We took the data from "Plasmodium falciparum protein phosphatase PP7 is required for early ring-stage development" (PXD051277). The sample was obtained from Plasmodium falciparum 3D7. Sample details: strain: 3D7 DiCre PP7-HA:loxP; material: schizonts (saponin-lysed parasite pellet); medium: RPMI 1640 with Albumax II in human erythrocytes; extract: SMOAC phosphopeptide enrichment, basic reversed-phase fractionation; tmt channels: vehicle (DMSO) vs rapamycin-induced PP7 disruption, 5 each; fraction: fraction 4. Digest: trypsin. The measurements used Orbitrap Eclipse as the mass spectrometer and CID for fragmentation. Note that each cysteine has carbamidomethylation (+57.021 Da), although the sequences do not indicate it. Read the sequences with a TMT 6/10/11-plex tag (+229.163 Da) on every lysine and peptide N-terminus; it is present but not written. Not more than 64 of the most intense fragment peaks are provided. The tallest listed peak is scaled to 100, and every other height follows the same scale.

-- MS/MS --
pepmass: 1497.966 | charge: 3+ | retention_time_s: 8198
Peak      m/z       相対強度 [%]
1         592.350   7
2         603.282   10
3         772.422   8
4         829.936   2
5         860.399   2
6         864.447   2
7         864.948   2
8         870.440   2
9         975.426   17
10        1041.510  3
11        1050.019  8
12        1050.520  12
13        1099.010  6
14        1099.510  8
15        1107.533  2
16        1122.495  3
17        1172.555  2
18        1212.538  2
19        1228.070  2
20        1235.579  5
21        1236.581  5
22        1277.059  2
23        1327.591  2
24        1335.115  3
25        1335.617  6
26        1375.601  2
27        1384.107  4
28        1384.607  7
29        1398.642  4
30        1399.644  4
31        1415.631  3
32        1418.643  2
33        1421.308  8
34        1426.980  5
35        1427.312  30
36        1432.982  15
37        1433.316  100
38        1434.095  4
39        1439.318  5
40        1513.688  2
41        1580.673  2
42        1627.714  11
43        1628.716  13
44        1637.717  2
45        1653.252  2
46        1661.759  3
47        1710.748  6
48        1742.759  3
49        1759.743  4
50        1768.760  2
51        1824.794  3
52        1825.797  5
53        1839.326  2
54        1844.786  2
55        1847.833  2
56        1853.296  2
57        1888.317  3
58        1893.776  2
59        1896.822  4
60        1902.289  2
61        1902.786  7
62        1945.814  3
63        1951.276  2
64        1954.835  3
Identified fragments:
592.350 y3
603.282 b3
772.422 y9++
829.936 y10++
860.399 b5
864.447 y11-H3PO4++
864.948 y11-H3PO4++ 13C
870.440 y5
975.426 b6
1050.019 y14-H3PO4++
1050.520 y14-H3PO4++ 13C
1099.010 y14++
1099.510 y14++ 13C
1107.533 y15-H3PO4++
1122.495 b7
1212.538 y16-NH3++
1235.579 b8
1236.581 y17-H3PO4++
1277.059 y17-NH3++
1384.107 y19-H3PO4++
1384.607 y19-H3PO4++ 13C
1398.642 b9
1399.644 b9 13C
1627.714 b11
1628.716 b11 13C
1824.794 b13-H3PO4
1825.797 b13-H3PO4 13C
Matches:
#1 EEDAWDFLYNDNT[Phospho]EEDNQES[Phospho]DTTNKYDESK | 98%
Calculated mass: 4490.8721 Da | Matched intensity: 39% | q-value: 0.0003 | From protein: U4/U6.U5 tri-snRNP-associated protein 1, putative (PF3D7_0323700, O97303) | Residues: 312-341 | Species: Plasmodium falciparum | Measured neutral mass: 4490.876 Da | Stretches of unproven order: E1-D3, A4-W5, N10-D11, N12-D16, N17-S20, T22-K25, Y26-D27, E28-K30